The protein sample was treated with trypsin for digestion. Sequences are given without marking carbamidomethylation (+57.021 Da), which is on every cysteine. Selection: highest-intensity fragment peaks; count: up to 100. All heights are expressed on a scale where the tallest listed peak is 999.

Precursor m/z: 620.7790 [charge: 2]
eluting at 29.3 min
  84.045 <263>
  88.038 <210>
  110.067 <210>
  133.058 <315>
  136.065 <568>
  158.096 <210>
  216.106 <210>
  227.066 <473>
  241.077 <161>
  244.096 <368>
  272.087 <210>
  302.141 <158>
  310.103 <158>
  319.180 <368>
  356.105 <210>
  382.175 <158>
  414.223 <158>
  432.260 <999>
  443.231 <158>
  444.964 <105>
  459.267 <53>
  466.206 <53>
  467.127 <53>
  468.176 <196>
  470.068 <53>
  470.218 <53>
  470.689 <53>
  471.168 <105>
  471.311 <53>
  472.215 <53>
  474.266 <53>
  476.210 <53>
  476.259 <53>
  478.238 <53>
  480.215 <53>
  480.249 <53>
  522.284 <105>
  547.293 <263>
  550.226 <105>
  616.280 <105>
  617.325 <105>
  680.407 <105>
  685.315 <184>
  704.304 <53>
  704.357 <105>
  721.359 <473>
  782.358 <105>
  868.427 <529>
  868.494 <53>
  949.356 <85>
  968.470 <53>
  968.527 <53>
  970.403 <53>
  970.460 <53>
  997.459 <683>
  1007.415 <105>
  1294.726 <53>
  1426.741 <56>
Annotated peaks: 319.18 is y3 +GSR, 432.26 is y4 +L, 547.29 is y5 +D, 721.36 is y7 +SS, 868.43 is y8 +F, 997.46 is y9 +E, 244.10 is b2 +DQ, 158.10 is y1-NH3, 227.07 is b2-NH3, 356.11 is b3-NH3, 88.04 is a1, 216.11 is a2, 84.05 is imm. E-H2O
Suggested sequence: DQEFSSDLGSR
How sure: 99%
Alternatives: none
Modifications: none; Chemical formula: C50H77N15O22; Precursor error: +5.4 ppm; Intensity explained: 52%; Bonds covered: 6 of 10; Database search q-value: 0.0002; Neutral mass: 1239.543 Da